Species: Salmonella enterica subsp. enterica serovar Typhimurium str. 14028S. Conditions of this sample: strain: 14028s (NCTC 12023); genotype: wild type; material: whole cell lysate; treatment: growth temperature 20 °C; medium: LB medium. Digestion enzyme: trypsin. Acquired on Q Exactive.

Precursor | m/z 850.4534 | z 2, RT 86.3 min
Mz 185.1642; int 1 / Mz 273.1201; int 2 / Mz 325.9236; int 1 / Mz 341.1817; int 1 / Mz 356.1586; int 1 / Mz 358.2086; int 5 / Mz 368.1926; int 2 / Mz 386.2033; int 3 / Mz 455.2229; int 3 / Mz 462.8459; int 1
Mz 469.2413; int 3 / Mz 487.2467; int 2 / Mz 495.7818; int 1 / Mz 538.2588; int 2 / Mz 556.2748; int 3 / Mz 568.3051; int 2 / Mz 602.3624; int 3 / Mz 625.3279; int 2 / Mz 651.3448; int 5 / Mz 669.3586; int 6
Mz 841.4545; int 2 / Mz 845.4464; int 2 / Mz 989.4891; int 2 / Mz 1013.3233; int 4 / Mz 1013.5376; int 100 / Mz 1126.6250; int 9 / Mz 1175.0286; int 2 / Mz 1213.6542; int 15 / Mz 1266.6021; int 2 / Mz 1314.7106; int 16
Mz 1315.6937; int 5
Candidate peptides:
1. TGGGLTSLPANEATLAAR (high)
Mods: none
Bonds covered: 7 of 17
Precursor neutral mass: 1698.892 Da
Stretches of unproven order: T1-G4, P9-A10, N11-E12, A13-R18
Peak identities: b4 at 273.12, a5 at 358.21, b5-H2O at 368.19, b5 at 386.20, b6-H2O at 469.24, b6 at 487.25, b7-H2O at 556.27, y6 at 602.36, b8-H2O at 669.36, parent-H2O^2 at 841.45, y8 at 845.45, y10 at 1013.54, y11 at 1126.63, y12 at 1213.65, y13 at 1314.71